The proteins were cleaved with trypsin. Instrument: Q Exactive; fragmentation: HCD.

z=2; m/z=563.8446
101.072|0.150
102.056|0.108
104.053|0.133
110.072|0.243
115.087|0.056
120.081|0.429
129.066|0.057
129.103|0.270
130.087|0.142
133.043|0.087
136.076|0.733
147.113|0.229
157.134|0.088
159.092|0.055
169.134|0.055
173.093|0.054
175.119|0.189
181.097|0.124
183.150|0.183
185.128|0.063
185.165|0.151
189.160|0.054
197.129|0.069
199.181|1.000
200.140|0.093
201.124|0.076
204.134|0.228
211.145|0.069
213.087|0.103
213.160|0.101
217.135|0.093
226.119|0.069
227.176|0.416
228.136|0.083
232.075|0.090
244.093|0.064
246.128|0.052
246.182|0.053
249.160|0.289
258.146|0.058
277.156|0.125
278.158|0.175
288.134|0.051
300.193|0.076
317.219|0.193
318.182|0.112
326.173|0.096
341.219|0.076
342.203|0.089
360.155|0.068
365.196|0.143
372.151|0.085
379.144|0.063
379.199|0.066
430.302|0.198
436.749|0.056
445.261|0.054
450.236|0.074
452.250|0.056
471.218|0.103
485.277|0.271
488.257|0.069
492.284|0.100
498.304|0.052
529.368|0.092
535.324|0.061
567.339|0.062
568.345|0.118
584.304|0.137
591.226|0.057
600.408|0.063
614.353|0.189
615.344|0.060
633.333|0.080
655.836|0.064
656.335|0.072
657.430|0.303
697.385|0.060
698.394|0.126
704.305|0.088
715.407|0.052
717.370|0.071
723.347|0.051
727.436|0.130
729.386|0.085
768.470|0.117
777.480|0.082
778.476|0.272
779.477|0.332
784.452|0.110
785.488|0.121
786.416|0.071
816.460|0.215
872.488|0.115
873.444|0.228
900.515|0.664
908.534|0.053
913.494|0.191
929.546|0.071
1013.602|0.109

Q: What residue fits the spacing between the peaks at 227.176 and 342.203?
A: For a gap of 115.027, the match is aspartate (D), with residue mass 115.027.

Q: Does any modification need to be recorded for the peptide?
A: No modification to report.

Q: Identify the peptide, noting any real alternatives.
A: LLDQGAVLLGK 99%

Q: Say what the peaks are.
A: 199.181 -> a2, 900.515 -> y9, 227.176 -> b2, 657.430 -> y7, 129.103 -> y1-H2O, 147.113 -> y1, 204.134 -> y2, 430.302 -> y4, 317.219 -> y3, 101.072 -> Q immonium, 130.087 -> y1-NH3, 785.488 -> y8, 1013.602 -> y10, 529.368 -> y5, 342.203 -> b3, 372.151 -> int. DQGA, 228.136 -> int. GAV, 300.193 -> y3-NH3, 341.219 -> int. GAVL, 600.408 -> y6, 697.385 -> b7, 452.250 -> b4-H2O

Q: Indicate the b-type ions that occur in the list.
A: b2, b3 and b7.